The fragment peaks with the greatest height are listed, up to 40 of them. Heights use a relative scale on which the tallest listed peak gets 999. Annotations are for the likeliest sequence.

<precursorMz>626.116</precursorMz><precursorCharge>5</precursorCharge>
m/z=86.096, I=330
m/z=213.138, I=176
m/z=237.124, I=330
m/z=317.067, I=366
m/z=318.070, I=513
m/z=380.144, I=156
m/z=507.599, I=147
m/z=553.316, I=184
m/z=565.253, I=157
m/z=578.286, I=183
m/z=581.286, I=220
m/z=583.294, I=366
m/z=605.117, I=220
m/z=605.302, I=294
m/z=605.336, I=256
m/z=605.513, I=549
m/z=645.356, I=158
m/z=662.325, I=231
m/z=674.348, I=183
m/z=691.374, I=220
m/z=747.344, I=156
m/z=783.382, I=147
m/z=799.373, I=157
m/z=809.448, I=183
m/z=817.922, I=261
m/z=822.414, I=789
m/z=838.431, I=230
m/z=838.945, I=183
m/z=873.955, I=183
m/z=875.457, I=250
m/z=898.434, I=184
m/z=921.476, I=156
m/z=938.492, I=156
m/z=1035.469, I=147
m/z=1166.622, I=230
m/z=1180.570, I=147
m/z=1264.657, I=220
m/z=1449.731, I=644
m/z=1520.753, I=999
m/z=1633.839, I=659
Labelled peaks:
m/z 578.286: y6+
m/z 691.374: y7+ +L
m/z 822.414: y8+ +M
m/z 921.476: y9+ +V
m/z 583.294: b11++
m/z 1264.657: b12+ +V
m/z 1449.731: b14+ +AN
m/z 1520.753: b15+ +A
m/z 507.599: b15+++
m/z 1633.839: b16+ +I
m/z 873.955: b17++ +L
m/z 898.434: b27+++
m/z 237.124: y5-H2O++
m/z 674.348: y7-NH3+
m/z 86.096: Imm-L/I
Potential peptides:
* NPRPTRAEAGDVANAILDGTDAVMLSGESAK	highly likely, 90%
Molecular formula: C129H216N40O48S
Calculated mass: 3125.5411 Da
Matched intensity: 49%
Cleavages seen: 11 of 30
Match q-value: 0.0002
Protein: Pyruvate kinase I (pykF, P0AD62)
Location: 287-317
Species: Escherichia coli

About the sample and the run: Biological source: Escherichia coli. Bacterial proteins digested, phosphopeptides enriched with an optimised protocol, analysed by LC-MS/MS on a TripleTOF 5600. Sample details: extract: phosphopeptide enrichment. Enzyme: trypsin. The peptides were measured on TripleTOF 5600.